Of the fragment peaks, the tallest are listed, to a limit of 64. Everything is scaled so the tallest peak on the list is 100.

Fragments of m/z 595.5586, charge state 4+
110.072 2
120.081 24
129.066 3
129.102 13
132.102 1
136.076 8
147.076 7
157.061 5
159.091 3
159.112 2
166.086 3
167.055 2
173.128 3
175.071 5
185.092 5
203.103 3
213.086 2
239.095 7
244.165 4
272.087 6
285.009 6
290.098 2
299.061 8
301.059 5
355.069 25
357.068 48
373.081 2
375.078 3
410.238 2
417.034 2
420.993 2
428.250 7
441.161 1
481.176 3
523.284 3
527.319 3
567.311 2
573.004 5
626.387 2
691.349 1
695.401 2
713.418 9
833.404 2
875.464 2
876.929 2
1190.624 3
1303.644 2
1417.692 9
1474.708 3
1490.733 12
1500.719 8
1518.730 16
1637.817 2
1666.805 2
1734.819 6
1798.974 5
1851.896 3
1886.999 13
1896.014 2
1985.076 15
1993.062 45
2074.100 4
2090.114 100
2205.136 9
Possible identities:
  SSDPPFEVRGANQWIKFKSVS [highly likely]
Mods: none
Theoretical neutral mass: 2378.2019 Da
Error: +1.4 ppm
Explained intensity: 44%
Source protein: Pyruvate dehydrogenase E1 component subunit alpha, somatic form, mitochondrial (Pdha1, P35486)
Position in protein: 370-390
Species: Mus musculus
What each peak is:
120.081 → imm. F
129.066 → internal-GA
147.076 → a2
157.061 → b2-H2O
159.091 → imm. W
175.071 → b2
185.092 → internal-DP-CO
213.086 → internal-DP
272.087 → b3-H2O
290.098 → b3
523.284 → y18++++
567.311 → y5
695.401 → y6
1666.805 → b15-H2O
1896.014 → y16
1993.062 → y17
2090.114 → y18
2205.136 → y19

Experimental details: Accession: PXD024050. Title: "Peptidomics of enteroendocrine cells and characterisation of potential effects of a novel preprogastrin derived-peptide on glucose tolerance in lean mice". The biological source of the sample is Mus musculus. Peptides analyzed as is, no protease digest. These spectra were measured on Q Exactive.